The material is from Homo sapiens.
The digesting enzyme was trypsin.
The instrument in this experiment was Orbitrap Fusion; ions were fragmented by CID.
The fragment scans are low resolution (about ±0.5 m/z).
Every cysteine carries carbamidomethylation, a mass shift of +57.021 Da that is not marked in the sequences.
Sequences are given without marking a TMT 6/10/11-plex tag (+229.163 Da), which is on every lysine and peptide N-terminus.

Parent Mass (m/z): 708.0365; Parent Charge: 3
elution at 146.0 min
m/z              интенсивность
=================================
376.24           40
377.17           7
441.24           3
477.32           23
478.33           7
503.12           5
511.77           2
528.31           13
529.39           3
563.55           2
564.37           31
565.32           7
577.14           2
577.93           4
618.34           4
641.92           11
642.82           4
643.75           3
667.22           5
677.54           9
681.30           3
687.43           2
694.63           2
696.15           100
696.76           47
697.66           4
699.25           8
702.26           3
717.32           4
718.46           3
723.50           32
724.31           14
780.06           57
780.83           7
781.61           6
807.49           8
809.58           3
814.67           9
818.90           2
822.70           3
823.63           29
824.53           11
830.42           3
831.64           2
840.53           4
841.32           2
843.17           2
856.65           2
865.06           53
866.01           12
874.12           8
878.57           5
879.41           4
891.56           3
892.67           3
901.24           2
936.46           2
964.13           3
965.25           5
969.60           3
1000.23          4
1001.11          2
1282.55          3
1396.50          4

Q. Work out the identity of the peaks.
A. 376.24 = y1, 477.32 = y2, 564.37 = y3, 677.54 = y4, 840.53 = y5, 969.60 = y6, 807.49 = b5, 878.57 = b6, 511.77 = b8++, 1282.55 = b10, 641.92 = b10++, 723.50 = b11++, 780.06 = b12++, 823.63 = b13++, 814.67 = b13-H2O++, 865.06 = b14-H2O++, 478.33 = y2 13C, 565.32 = y3 13C

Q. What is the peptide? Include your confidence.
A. FMADIASGMEYLSTK
Certainty: 99%
Not ruled out: -